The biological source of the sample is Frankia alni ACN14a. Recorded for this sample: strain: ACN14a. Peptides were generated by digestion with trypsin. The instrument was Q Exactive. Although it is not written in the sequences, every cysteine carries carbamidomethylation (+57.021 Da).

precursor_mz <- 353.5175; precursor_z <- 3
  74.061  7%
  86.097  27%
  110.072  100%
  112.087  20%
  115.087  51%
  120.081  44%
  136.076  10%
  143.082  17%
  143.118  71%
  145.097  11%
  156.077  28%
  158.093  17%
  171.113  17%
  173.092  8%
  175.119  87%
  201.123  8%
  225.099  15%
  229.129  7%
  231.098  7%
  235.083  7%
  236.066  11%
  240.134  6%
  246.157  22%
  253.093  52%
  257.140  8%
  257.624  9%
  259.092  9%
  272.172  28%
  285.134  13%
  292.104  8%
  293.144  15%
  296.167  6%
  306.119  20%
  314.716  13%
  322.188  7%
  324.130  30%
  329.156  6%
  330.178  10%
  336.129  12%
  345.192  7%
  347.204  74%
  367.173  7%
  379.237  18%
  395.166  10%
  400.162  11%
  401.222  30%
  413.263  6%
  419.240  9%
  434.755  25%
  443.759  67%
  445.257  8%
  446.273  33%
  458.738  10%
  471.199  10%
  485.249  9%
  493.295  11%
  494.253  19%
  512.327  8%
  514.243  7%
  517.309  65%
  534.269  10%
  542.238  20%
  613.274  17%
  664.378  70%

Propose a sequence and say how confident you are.
AADHFAVTAR
Confidence: 99%
Lower-ranked matches: -

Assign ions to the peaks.
imm T 74.061, imm H 110.072, imm R-NH3 112.087, a2 115.087, imm F 120.081, b2 143.082, int(AV-CO) 143.118, int(TA-CO) 145.097, y1-NH3 158.093, int(AV) 171.113, int(TA) 173.092, y1 175.119, int(VT) 201.123, int(DH-CO) 225.099, y2-NH3 229.129, y2 246.157, int(DH) 253.093, int(HF-CO) 257.140, int(HF) 285.134, int(ADH) 324.130, y3-NH3 330.178, y3 347.204, a4 367.173, b4 395.166, int(DHF) 400.162, y7++ 401.222, y4 446.273, y8++ 458.738, int(ADHF) 471.199, y9-H2O++ 485.249, y9++ 494.253, a5 514.243, y5 517.309, b5 542.238, b6 613.274, y6 664.378